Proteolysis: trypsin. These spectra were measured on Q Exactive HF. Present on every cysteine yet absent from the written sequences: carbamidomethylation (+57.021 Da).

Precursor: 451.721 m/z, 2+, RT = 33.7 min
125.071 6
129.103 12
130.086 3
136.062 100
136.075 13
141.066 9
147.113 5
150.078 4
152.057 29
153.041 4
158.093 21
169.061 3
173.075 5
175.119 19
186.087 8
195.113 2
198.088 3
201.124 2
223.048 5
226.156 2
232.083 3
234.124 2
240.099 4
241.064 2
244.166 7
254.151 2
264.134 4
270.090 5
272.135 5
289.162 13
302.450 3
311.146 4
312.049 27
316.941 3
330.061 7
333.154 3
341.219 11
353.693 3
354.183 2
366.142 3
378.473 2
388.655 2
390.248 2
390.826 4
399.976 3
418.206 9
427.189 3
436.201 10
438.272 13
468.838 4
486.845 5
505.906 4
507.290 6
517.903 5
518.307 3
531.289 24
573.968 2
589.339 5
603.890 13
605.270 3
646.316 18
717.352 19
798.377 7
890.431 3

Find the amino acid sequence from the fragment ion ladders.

The neutral mass of the precursor (m/z 451.721, 2+) is 901.427 Da.

y series, C-terminal end first, starting from the mass of water plus a proton (19.018):
y1 175.119: +156.101 = R
y2 289.162: +114.043 = N
y3 418.206: +129.044 = E
y4 531.289: +113.083 = L/I
y5 646.316: +115.027 = D
y6 717.352: +71.036 = A
Subtracting the last y ion from MH+: 185.08 = a gap, perhaps A + N, or G + Q

What the steps support is <gap 185.08>ADLENR; they leave the rest open. Mass does not tell L from I, so L stands for either.

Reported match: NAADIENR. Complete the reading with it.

Gap 185.08 -> NA (185.080)
Peptide mass: 901.425 Da (calculated).

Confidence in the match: 0.99
Peak labels:
175.119	y1 +R
289.162	y2 +N
418.206	y3 +E
531.289	y4 +I
646.316	y5 +D
717.352	y6 +A
186.087	b2 +NA
272.135	y2-17
169.061	b2-17
240.099	b3-17
158.093	a2